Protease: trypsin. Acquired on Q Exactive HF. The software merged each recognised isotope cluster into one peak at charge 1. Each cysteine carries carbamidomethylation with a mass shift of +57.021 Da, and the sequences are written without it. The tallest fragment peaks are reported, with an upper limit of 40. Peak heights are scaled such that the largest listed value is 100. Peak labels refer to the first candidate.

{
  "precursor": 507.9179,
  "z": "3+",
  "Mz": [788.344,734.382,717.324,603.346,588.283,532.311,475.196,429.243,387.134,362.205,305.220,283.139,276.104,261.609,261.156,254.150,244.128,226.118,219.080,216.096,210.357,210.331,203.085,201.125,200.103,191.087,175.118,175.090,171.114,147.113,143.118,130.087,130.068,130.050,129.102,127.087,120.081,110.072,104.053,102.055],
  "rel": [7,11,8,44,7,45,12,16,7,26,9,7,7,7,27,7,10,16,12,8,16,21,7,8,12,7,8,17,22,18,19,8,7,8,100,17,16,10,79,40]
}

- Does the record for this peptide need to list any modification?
  Yes, specifically oxidation on M3.

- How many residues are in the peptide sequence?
  Peptide length = 15 residues.

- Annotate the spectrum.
  - 147.113: y(1)
- 261.156: y(2)
- 362.205: y(3)
- 532.311: y(5)
- 603.346: y(6)
- 734.382: y(7)
- 200.103: b(2)
- 475.196: b(5)
- 588.283: b(6)
- 717.324: b(7)
- 129.102: y(1)-H2O
- 130.087: y(1)-NH3
- 244.128: y(2)-NH3
- 283.139: b(3)-CH4SO
- 143.118: int. GL-CO
- 171.114: int. GL
- 175.090: int. AM-CO
- 191.087: int. M(+15.99)A-CO
- 203.085: int. AM
- 216.096: int. TN
- 219.080: int. M(+15.99)A
- 276.104: int. QM(+15.99)
- 102.055: imm. E
- 104.053: imm. M

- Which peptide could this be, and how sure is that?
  {"AQM(+15.99)AGLEAMAGLTNK": 0.99}

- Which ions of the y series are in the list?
  y1, y2, y3, y5, y6 and y7.

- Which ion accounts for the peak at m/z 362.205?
  The ion observed at m/z 362.205 is y(3). It represents the last 3 residues (TNK), charge 1+.

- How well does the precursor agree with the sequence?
  The error is -0.5 ppm, given a calculated m/z of 507.9182.